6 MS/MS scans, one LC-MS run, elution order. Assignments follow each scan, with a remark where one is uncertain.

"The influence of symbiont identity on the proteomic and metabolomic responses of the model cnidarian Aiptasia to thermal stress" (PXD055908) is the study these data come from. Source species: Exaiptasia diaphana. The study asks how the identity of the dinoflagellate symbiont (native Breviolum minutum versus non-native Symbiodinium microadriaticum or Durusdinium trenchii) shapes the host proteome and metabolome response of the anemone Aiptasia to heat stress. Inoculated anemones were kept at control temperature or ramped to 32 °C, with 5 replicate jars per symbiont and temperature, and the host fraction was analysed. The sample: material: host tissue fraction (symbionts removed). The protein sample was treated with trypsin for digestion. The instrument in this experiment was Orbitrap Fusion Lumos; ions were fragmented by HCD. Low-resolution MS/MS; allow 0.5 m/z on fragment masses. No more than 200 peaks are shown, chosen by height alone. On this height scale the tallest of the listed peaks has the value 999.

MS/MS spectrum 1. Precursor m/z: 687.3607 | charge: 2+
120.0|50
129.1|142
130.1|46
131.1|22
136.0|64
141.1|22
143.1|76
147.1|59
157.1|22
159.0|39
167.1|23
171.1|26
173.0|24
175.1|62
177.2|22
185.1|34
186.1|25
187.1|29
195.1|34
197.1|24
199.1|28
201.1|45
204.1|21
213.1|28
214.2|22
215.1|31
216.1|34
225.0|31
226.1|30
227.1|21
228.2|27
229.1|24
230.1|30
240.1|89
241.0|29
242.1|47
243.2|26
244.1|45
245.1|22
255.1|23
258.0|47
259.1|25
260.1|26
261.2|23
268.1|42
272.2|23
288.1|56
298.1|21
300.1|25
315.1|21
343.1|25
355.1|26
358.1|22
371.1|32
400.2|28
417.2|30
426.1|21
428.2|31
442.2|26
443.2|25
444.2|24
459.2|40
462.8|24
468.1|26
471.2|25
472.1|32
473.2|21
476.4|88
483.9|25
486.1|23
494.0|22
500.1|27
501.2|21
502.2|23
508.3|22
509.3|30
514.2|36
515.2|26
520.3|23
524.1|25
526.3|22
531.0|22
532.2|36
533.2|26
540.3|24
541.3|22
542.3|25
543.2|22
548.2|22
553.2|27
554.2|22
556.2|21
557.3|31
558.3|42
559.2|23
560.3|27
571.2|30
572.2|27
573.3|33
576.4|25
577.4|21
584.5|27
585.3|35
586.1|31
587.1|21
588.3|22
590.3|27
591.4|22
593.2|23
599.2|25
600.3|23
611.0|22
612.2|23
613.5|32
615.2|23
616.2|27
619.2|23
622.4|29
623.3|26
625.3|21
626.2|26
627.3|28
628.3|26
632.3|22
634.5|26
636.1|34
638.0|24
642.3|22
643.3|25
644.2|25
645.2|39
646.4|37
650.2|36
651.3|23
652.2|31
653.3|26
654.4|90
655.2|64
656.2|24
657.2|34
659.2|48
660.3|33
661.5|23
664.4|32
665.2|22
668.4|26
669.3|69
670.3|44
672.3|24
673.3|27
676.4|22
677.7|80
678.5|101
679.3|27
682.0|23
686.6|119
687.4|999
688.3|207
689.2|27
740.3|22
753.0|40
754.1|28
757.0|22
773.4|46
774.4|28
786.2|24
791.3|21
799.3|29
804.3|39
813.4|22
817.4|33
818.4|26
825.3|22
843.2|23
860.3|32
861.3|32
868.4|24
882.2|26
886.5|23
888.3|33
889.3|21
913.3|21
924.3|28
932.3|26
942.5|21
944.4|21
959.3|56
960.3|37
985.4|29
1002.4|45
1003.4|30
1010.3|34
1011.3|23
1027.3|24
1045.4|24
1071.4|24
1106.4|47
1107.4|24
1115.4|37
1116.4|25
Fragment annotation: 175.1 y1 | 288.1 y2 | 417.2 y3 | 532.2 y4 | 645.2 y5 | 773.4 y6 | 888.3 y7 | 1002.4 y8 | 258.0 b2 | 371.1 b3 | 240.1 b2-18 | 468.1 b4-17 | 230.1 a2 | 343.1 a3 | 677.7 p-18^2+ | 774.4 y6 M+1 | 889.3 y7 M+1 | 1003.4 y8 M+1
Candidate: EQLNDKIDELR at M+1
Assignment confidence: almost certain
Cleavages seen: 9 of 10 | Organism: Exaiptasia diaphana | Observed mass: 1372.707 Da (M+1 peak)

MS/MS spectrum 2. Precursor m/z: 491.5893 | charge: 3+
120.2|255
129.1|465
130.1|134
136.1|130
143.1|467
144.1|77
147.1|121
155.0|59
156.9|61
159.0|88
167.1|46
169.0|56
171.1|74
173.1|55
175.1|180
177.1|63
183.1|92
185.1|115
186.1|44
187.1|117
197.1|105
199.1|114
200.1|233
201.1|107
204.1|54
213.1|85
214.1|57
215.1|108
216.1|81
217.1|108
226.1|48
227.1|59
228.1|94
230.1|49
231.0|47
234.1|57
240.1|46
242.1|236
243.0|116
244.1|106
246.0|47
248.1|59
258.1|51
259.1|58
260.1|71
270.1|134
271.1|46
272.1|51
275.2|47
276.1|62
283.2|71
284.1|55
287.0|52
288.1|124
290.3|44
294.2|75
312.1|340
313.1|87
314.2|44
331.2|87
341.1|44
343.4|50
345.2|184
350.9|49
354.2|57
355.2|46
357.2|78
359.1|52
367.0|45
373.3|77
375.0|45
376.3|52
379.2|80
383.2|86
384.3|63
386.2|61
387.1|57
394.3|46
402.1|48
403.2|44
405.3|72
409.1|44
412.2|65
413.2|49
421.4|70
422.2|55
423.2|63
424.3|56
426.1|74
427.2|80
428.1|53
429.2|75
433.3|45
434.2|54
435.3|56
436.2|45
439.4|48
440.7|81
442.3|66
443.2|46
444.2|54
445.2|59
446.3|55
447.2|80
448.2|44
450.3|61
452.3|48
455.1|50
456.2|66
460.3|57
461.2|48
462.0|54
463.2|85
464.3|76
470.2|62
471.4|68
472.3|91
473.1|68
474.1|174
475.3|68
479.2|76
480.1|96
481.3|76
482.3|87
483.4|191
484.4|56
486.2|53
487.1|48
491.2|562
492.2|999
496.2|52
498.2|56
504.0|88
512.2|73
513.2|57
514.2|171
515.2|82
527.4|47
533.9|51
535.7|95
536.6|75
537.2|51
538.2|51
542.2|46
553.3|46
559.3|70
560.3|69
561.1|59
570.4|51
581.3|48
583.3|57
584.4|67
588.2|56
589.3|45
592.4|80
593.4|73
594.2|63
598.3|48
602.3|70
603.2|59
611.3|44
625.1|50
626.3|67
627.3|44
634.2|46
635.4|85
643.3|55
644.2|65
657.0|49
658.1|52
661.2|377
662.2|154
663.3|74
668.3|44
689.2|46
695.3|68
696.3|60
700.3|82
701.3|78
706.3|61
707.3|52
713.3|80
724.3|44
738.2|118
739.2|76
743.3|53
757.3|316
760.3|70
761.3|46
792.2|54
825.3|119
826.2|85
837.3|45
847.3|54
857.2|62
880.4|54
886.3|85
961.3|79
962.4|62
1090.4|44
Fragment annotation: 175.1 y1 | 312.1 y2 | 427.2 y3 | 514.2 y4 | 661.2 y5 | 760.3 y6 | 847.3 y7 | 961.3 y8 | 1090.4 y9 | 602.3 y10^2+ | 171.1 b1 | 270.1 b2 | 383.2 b3 | 512.2 b4 | 626.3 b5 | 713.3 b6 | 143.1 a1 | 242.1 a2 | 120.2 imm F | 662.2 y5 M+1 | 962.4 y8 M+1
Candidate: [Carbamidomethyl]-IVLENSVFSDHR
Assignment confidence: highly likely
Cleavages seen: 11 of 11 | Organism: Exaiptasia diaphana | Observed mass: 1471.746 Da

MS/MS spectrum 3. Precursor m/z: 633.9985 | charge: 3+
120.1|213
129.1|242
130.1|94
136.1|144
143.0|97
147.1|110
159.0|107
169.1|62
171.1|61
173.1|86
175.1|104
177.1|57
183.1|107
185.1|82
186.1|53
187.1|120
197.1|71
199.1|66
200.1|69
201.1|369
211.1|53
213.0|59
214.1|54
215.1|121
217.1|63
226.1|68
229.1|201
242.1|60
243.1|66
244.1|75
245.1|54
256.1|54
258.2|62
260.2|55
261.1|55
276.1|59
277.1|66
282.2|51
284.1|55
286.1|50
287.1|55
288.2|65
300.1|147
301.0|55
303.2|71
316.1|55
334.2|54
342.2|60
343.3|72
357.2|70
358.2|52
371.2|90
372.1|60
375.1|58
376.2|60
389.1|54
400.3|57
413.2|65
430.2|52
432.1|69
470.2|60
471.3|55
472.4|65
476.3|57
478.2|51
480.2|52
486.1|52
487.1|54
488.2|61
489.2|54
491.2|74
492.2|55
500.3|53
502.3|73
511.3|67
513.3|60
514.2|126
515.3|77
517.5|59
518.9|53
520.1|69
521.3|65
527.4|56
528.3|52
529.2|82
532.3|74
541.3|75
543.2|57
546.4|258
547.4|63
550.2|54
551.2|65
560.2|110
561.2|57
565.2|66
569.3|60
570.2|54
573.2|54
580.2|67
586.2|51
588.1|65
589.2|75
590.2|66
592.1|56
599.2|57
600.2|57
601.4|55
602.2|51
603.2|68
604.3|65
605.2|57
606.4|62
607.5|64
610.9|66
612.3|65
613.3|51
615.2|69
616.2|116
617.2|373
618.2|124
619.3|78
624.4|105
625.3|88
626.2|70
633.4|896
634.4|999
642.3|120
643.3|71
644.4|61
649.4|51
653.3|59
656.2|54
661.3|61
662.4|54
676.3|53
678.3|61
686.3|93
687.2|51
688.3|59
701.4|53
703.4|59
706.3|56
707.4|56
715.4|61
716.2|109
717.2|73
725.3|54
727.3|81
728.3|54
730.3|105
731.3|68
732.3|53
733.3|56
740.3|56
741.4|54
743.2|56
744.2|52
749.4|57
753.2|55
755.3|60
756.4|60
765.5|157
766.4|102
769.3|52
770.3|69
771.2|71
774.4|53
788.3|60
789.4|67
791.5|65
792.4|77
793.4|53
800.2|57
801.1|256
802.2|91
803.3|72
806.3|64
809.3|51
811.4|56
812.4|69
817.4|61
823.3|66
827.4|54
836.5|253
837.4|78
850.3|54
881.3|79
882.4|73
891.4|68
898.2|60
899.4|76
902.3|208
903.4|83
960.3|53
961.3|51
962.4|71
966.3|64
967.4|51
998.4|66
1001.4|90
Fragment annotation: 175.1 y1 | 303.2 y3 | 432.1 y4 | 560.2 y5 | 617.2 y6 | 730.3 y7 | 902.3 y9 | 765.5 y14^2+ | 801.1 y15^2+ | 836.5 y16^2+ | 229.1 b2 | 300.1 b3 | 371.2 b4 | 470.2 b5 | 656.2 b6 | 771.2 b7 | 899.4 b8 | 998.4 b9 | 642.3 b12^2+ | 215.1 y2-17 | 201.1 a2 | 618.2 y6 M+1 | 903.4 y9 M+1
Candidate: DLAAVE[Carbamidomethyl]DKVTALGQEAGR
Assignment confidence: less likely
Alternatives: DLAAVED[Carbamidomethyl]KVTALGQEAGR (less likely)
Observed mass: 1898.974 Da

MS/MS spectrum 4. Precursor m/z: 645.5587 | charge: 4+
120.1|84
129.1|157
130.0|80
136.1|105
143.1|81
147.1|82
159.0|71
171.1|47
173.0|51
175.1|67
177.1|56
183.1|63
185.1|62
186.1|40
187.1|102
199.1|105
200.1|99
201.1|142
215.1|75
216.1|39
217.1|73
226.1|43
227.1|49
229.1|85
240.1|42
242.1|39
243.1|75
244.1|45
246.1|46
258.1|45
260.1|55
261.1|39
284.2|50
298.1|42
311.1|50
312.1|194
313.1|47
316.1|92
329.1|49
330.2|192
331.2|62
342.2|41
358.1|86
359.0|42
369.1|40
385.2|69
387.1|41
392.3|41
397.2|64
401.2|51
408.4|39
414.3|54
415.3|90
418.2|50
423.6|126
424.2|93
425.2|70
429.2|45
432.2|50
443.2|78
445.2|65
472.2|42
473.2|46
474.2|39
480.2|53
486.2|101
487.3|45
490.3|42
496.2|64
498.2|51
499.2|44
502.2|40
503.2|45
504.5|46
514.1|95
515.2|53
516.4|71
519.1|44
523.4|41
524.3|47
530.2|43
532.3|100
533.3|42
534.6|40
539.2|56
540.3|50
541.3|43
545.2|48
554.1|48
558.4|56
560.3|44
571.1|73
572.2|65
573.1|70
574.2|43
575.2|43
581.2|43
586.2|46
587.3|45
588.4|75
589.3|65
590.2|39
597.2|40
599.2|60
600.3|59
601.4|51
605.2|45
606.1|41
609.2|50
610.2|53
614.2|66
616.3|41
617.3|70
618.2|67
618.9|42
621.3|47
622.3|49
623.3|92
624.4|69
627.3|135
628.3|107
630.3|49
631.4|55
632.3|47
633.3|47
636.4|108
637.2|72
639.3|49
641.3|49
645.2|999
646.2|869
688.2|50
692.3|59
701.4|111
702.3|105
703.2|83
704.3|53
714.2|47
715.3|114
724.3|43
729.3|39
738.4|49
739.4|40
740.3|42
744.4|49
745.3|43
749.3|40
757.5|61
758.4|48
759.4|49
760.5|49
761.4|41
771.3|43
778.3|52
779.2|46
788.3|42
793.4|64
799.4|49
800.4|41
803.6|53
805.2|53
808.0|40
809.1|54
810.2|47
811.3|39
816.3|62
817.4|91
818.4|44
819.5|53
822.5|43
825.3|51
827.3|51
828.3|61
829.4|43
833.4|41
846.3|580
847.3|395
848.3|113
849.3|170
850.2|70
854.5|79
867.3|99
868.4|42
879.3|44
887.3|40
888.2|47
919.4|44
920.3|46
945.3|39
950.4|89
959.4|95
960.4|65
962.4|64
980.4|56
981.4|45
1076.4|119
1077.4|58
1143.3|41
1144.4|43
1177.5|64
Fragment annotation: 147.1 y1 | 260.1 y2 | 486.2 y4 | 623.3 y5 | 312.1 y5^2+ | 738.4 y6 | 867.3 y7 | 980.4 y8 | 816.3 b7 | 1177.5 b10 | 701.4 b6 or y11^2+ | 120.1 imm F | 136.1 imm Y | 487.3 y4 M+1 | 868.4 y7 M+1
Candidate: AQKPFEDM[Oxidation]TIEEYLEDHPELK at M+1
Assignment confidence: almost certain
Cleavages seen: 9 of 20 | Organism: Exaiptasia diaphana | Observed mass: 2578.206 Da (M+1 peak)

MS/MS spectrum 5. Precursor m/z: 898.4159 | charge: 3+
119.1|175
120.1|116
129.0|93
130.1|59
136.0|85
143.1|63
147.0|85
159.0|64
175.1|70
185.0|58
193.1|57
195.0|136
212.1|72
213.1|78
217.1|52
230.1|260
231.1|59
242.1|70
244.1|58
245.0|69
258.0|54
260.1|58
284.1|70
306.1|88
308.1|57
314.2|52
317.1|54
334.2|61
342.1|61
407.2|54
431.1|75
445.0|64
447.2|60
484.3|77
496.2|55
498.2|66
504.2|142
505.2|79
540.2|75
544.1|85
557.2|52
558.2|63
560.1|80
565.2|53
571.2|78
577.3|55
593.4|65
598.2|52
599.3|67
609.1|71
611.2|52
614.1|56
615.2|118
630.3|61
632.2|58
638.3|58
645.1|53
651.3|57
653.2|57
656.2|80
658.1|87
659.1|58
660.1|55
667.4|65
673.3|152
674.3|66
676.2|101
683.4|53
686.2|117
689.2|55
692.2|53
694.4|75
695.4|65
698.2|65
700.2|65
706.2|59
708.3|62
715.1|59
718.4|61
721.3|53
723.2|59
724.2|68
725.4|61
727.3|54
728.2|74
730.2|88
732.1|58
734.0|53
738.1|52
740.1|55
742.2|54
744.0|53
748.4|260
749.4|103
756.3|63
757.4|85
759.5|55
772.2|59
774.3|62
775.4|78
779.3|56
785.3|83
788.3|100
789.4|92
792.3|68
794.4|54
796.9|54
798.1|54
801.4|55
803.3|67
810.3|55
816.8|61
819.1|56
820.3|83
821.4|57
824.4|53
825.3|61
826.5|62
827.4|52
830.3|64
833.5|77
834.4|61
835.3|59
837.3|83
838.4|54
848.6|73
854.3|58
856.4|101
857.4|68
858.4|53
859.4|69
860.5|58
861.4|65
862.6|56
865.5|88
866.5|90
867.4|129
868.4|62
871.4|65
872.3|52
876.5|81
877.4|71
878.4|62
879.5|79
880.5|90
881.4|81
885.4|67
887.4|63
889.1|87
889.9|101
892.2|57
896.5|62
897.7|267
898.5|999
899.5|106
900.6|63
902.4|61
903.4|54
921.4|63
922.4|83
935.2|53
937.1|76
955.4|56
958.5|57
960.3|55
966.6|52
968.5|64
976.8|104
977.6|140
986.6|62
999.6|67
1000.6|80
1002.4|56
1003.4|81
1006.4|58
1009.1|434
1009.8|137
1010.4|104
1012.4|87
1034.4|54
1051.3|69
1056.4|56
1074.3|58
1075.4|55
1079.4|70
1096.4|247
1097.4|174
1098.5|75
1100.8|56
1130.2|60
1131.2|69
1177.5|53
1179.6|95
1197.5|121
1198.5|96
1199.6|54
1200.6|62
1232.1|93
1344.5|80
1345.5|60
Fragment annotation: 147.0 y1 | 260.1 y2 | 407.2 y3 | 504.2 y4 | 651.3 y5 | 748.4 y6 | 885.4 y7 | 1096.4 y9 | 1009.1 y17^2+ | 1131.2 y19^2+ | 1232.1 y21^2+ | 230.1 b2 | 317.1 b3 | 676.2 b6 | 830.3 b8 | 129.0 y1-18 | 544.1 b5-17 | 673.3 y11^2+ or y17^3+ | 867.4 y14^2+ or y7-18 | 1179.6 y10-18 or y20-18^2+ | 120.1 imm F | 749.4 y6 M+1 | 1097.4 y9 M+1
Candidate: TQSDEDPGEM[Oxidation]ELFTPNHPFPFLK at M+1
Assignment confidence: almost certain
Cleavages seen: 13 of 22 | Organism: Exaiptasia diaphana | Observed mass: 2692.226 Da (M+1 peak)

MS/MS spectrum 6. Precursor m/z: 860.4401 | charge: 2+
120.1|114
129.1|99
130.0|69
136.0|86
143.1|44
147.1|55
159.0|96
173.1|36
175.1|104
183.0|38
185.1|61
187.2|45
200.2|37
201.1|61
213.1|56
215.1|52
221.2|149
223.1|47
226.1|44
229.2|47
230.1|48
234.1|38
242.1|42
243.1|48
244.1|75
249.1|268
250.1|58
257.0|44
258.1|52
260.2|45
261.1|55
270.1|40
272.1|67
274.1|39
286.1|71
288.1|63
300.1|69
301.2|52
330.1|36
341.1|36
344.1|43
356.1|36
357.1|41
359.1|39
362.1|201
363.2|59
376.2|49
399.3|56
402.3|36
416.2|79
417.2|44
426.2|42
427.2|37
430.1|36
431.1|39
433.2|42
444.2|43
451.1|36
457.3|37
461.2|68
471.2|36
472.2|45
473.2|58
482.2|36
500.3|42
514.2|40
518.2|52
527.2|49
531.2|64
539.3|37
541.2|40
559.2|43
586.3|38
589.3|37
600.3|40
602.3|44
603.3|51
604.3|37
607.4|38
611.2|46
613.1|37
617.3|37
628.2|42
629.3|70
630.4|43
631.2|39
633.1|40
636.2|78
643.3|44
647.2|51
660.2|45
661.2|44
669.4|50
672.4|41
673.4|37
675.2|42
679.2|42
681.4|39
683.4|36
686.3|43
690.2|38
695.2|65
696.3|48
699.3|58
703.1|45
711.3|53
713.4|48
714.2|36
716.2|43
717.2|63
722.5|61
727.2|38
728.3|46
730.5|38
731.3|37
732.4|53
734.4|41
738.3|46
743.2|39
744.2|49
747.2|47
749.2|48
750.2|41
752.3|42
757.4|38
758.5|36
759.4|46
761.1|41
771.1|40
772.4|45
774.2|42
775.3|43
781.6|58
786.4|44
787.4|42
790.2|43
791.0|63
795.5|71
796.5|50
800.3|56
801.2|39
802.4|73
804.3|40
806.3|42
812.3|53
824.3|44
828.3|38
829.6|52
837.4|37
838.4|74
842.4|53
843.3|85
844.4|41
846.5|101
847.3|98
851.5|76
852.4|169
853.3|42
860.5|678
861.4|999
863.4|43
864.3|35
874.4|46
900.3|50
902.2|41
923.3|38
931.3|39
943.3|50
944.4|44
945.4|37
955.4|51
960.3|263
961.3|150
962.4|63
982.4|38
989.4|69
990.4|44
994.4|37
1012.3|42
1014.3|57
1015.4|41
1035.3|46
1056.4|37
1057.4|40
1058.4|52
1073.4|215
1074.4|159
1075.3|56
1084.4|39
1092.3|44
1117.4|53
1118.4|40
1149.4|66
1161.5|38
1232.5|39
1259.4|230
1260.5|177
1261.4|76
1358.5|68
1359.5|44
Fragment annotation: 175.1 y1 | 288.1 y2 | 416.2 y3 | 531.2 y4 | 717.2 y5 | 846.5 y6 | 960.3 y7 | 1073.4 y8 | 1259.4 y9 | 1358.5 y10 | 249.1 b2 | 362.1 b3 | 461.2 b4 | 647.2 b5 | 874.4 b7 | 344.1 b3-18 | 629.3 b5-18 | 221.2 a2 | 851.5 p-18^2+ | 120.1 imm F | 159.0 imm W | 363.2 b3 M+1 | 961.3 y7 M+1 | 1074.4 y8 M+1 | 1260.5 y9 M+1 | 1359.5 y10 M+1
Candidate: TFLVWINEE[Carbamidomethyl]DQLR
Assignment confidence: about even
Alternatives: TFLVWINE[Carbamidomethyl]EDQLR (less likely)
Observed mass: 1718.866 Da